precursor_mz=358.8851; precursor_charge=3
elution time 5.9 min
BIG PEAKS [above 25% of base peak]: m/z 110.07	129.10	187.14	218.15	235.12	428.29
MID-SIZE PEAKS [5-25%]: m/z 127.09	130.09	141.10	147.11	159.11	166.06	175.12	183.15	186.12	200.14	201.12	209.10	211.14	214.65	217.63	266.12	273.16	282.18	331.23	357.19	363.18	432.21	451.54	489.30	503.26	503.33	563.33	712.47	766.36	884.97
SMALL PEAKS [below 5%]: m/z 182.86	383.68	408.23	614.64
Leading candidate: PHQVGKPIAK
Confidence: 99%
Also possible: none found
PTMs: none
Molecular formula: C49H83N15O12
Calculated monoisotopic mass: 1073.6346 Da
Mass error: -1.0 ppm
Bond coverage: 6 of 9
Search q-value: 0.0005
Protein: Acetyl-CoA hydrolase (ACH1, P32316)
Organism: Saccharomyces cerevisiae
Peptide ends: one end was not made by the enzyme
Stretches of unproven order: P1-H2, V4-K6
What each peak is: imm(H) (110.07), y1-H2O (129.10), y1-NH3 (130.09), y1 (147.11), y2-H2O (200.14), y2-NH3 (201.12), y4++ (214.65), y2 (218.15), b2 (235.12), internal-PIA (282.18), y3 (331.23), b3 (363.18), y4 (428.29), y7 (712.47)

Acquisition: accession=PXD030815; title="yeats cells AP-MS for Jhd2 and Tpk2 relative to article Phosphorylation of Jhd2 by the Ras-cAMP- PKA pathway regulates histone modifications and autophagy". organism=Saccharomyces cerevisiae. Sample conditions: material: affinity-purified protein complexes from cell lysate; medium: YPD rich medium; time: grown to OD600 1.0; extract: anti-FLAG or IgG bead affinity purification, on-bead trypsin digest. Protease for the digest: trypsin. MS instrument: Q Exactive HF | fragmentation: HCD.